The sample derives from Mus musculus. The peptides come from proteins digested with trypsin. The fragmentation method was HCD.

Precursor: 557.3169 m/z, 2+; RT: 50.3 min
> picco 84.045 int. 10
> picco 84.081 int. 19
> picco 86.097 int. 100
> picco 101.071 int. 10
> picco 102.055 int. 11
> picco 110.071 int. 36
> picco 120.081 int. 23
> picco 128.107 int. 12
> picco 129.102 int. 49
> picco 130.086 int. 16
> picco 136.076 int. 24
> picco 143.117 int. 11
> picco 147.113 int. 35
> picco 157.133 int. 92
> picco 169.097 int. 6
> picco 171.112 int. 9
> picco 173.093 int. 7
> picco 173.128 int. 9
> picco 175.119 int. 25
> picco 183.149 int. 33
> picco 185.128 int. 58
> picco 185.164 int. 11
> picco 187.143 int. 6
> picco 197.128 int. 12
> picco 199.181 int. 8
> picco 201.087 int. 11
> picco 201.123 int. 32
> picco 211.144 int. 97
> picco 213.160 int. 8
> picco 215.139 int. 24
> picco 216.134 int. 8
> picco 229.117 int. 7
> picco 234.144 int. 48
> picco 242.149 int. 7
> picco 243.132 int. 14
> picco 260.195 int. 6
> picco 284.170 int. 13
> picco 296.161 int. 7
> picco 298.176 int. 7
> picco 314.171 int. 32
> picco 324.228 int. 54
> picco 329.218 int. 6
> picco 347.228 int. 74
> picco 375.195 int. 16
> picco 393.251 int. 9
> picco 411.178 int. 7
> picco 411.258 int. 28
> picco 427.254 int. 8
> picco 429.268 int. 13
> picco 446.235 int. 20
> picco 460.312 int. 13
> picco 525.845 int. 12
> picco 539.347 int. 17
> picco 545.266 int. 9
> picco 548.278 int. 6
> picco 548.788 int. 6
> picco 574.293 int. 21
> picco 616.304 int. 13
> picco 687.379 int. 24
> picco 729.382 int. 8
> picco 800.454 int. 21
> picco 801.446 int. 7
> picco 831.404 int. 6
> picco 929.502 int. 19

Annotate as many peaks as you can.
- 86.097: imm. L/I
- 157.133: a2
- 185.128: b2
- 129.102: y1-18
- 147.113: y1
- 314.171: b3
- 687.379: y7
- 800.454: y8
- 574.293: y6
- 446.235: y5
- 929.502: y9
- 84.081: imm. K-17
- 375.195: y4
- 130.086: y1-17
- 102.055: imm. E
- 101.071: imm. Q
- 84.045: imm. E-18
- 427.254: b4
- 296.161: b3-18

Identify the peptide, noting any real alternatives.
AIELIQAGGNK 99%